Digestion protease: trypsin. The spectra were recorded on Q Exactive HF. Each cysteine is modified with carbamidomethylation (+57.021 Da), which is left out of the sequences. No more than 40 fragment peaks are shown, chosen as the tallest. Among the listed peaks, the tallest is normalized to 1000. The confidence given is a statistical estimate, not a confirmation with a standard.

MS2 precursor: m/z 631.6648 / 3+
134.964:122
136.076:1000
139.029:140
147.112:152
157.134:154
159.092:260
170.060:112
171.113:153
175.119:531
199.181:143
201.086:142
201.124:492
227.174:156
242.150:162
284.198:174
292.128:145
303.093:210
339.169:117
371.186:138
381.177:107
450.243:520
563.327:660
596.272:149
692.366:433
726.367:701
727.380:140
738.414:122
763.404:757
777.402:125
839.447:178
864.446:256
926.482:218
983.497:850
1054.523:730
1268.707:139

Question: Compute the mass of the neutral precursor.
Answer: In daltons, 1891.973, from (m/z − 1.00728) × 3.

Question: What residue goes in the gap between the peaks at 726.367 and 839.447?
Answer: Difference 113.080, in line with leucine or isoleucine (L/I) (residue mass 113.084).

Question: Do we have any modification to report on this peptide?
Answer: Modifications to report: none.

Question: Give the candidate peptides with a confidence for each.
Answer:
  IQEGINALAGYAEIFQR: 99%

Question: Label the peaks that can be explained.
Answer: 136.076 [imm. Y] | 171.113 [int. GI] | 175.119 [y(1)] | 201.086 [int. AE] | 242.150 [b(2)] | 292.128 [int. AGY] | 371.186 [b(3)] | 450.243 [y(3)] | 563.327 [y(4)] | 692.366 [y(5)] | 726.367 [b(7)] | 763.404 [y(6)] | 839.447 [b(8)] | 926.482 [y(7)] | 983.497 [y(8)] | 1054.523 [y(9)]

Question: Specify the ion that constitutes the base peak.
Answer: m/z 136.076 is assigned as imm. Y, that is, the immonium ion of tyrosine.

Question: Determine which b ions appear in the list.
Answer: b2, b3, b7 and b8.

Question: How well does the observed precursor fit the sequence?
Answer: Expected m/z 631.6670; deviation -3.5 ppm.

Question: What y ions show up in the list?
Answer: y1, y3, y4, y5, y6, y7, y8 and y9.